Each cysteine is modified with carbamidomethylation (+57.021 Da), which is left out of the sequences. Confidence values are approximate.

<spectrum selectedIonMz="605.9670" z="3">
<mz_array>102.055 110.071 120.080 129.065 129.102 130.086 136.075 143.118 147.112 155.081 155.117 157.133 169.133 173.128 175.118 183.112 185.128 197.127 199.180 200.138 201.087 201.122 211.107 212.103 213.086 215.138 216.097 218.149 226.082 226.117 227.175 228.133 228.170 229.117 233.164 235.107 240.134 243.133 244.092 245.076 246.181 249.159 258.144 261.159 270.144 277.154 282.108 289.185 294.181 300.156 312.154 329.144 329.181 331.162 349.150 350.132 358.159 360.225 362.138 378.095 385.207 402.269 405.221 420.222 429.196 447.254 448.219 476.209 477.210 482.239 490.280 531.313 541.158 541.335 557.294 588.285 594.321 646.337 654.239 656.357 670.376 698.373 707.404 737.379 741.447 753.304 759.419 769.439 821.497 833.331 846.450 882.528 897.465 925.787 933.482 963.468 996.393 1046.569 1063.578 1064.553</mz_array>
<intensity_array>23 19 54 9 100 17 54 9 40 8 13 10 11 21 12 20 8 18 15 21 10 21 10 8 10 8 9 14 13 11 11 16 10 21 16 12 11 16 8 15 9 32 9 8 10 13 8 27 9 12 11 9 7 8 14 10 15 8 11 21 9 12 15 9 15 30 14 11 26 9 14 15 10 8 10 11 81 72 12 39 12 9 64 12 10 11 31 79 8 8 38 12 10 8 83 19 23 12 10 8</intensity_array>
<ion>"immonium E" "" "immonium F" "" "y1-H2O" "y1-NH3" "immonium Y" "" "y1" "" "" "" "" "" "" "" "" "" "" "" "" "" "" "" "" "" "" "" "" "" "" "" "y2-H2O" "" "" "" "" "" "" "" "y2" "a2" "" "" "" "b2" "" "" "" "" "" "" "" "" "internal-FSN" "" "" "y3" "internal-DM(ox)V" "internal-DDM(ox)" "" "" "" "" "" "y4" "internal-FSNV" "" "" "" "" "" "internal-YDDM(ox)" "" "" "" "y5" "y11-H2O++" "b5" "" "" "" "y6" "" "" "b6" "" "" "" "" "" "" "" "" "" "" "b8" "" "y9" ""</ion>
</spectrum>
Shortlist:
1. IYDDM(ox)VENILFSNVK (prob. 99%)
Precursor error: +1.7 ppm; Share of listed intensity explained: 39%; Bond coverage: 10 of 14; Neutral mass: 1814.879 Da

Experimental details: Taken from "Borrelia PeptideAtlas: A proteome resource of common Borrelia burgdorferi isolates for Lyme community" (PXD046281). Sample source (organism): Borreliella burgdorferi. Conditions of this sample: run type: fraction series; strain: B31-5A4; extract: total proteome, high pH reversed-phase fractionation; fraction: fraction 5.